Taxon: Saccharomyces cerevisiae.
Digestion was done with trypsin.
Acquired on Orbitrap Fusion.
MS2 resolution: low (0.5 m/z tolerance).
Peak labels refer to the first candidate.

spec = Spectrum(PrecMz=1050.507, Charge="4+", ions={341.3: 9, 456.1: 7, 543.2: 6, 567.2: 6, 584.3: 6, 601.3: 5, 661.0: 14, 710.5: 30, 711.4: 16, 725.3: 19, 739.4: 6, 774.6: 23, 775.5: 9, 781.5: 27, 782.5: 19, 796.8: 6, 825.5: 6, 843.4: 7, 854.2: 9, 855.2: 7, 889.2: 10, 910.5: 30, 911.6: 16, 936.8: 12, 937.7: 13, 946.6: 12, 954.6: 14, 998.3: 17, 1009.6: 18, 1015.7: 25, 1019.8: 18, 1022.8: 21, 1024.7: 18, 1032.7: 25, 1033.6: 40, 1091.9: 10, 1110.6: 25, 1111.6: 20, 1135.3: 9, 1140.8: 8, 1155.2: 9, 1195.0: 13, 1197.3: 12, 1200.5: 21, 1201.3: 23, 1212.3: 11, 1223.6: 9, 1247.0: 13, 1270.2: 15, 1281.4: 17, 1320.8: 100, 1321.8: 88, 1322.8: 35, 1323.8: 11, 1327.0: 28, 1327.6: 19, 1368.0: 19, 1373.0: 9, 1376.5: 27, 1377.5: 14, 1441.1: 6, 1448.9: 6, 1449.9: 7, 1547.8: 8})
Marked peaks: 710.5 = y_5 | 781.5 = y_6 +A | 910.5 = y_7 +E | 1110.6 = y_9 +SI | 1223.6 = y_10 +I | 1320.8 = y_11 +P | 1448.9 = y_12 +K | 1547.8 = y_13 +V | 774.6 = y_13++ | 889.2 = y_15++ +ND | 1247.0 = y_22++ | 1373.0 = y_24++ +HN(deam) | 1015.7 = y_27+++ +GEN | 1200.5 = y_32+++ | 601.3 = b_5 | 1212.3 = b_22++ | 1327.0 = b_24++ +ND | 1376.5 = b_25++ +V | 584.3 = b_5-NH3 | 661.0 = y_11++ or b_18+++ | 711.4 = y_5 M+1 | 911.6 = y_7 M+1 | 1111.6 = y_9 M+1 | 1321.8 = y_11 M+1
Rank 1: NPFNKPNIETGENHN(deam)GQSISNENDVKPISIEAPQFYR (45%) / NPFNKPNIETGENHNGQSISN(deam)ENDVKPISIEAPQFYR (20%) / NPFNKPNIETGENHNGQSISNEN(deam)DVKPISIEAPQFYR (15%) / NPFNKPNIETGENHNGQ(deam)SISNENDVKPISIEAPQFYR (10%)
Protein's organism: Saccharomyces cerevisiae
Neutral mass: 4197.999 Da